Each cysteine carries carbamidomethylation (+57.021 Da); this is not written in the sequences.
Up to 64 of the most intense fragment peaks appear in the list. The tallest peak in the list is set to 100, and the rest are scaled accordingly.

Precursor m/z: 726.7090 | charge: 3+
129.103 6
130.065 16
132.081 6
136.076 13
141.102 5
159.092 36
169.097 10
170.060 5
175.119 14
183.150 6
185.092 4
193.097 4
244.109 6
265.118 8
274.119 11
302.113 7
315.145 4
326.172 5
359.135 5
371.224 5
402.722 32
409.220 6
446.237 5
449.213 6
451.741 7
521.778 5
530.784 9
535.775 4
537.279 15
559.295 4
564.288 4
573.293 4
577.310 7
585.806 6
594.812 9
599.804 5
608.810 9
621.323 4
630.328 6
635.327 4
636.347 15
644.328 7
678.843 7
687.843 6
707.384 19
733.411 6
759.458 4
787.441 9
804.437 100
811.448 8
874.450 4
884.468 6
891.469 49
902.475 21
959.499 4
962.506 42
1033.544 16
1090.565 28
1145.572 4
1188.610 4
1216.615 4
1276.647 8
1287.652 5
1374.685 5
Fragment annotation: 175.119 y1+ +R | 409.220 y3+ +SF | 537.279 y4+ +Q | 636.347 y5+ +V | 707.384 y6+ +A | 804.437 y7+ +P | 402.722 y7++ | 891.469 y8+ +S | 446.237 y8++ | 962.506 y9+ +A | 1033.544 y10+ +A | 1090.565 y11+ +G | 1276.647 y12+ +W | 449.213 b3+ +EYR | 577.310 b4+ +K | 787.441 b6+ +PI | 902.475 b7+ +D | 451.741 b7++ | 1145.572 b9+ +WG | 573.293 b9++ | 1216.615 b10+ +A | 608.810 b10++ | 1287.652 b11+ +A | 644.328 b11++ | 1374.685 b12+ +S | 687.843 b12++ | 874.450 y8-NH3+ | 559.295 b4-H2O+ | 884.468 b7-H2O+ | 535.775 b8-H2O++ | 564.288 b9-H2O++ | 599.804 b10-H2O++ | 635.327 b11-H2O++ | 678.843 b12-H2O++ | 265.118 a2+ | 1188.610 a10+ | 141.102 PA-CO internal | 169.097 PA internal | 185.092 SP internal | 244.109 WG internal | 274.119 DW-CO internal | 302.113 DW internal | 315.145 WGA internal | 326.172 PID internal | 359.135 DWG internal | 630.328 PAVQSF internal | 136.076 imm Y | 159.092 imm W
First choice: EYRKPIDWGAASPAVQSFR
Match probability: 99%
Could also be: none
Modified residues: none | Chemical formula: C99H148N28O28 | Error: +1.6 ppm | Bonds covered: 14 of 18 | Order not shown by the fragments: E1-R3, P5-I6, S17-F18

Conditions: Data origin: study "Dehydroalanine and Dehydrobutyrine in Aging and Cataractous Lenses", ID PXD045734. The sample originates from Homo sapiens. The study quantifies dehydroalanine and dehydrobutyrine modifications on human lens proteins as a function of donor age and age-related nuclear cataract. Lenses from donors of different age groups, with or without cataract, were dissected into regions and fractionated by solubility before label-free proteomics. Sample details: material: lens fiber cells; extract: urea-insoluble fraction; lens region: inner nucleus. The protein sample was treated with trypsin for digestion. Note that the data were acquired on Q Exactive with HCD fragmentation.